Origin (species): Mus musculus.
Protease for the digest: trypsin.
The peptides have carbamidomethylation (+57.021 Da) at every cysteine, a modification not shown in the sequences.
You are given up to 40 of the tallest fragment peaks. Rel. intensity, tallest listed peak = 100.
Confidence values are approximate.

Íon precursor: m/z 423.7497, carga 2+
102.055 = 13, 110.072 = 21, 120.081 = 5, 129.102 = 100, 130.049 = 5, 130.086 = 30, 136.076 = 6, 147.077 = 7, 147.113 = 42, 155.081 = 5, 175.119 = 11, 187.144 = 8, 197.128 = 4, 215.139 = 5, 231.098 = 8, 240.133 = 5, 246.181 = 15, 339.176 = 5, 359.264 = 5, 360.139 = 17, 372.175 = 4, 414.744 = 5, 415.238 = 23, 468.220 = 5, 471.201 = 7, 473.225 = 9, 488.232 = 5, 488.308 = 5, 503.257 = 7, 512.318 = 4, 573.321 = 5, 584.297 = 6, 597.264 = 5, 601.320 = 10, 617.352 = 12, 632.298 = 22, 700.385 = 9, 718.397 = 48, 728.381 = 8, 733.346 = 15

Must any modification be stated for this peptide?
No modifications to list.

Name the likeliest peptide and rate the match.
KTEEIVK
Certainty: almost certain, 99%

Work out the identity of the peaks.
Imm-E 102.055; y1-H2O 129.102; y1-NH3 130.086; y1 147.113; int(TE) 231.098; y2 246.181; y3 359.264; int(TEE) 360.139; int(EEI) 372.175; parent-H2O++ 414.744; parent-NH3++ 415.238; int(TEEI) 473.225; b4 488.232; y4 488.308; a5 573.321; b5-NH3 584.297; b5 601.320; y5 617.352; b6 700.385; y6 718.397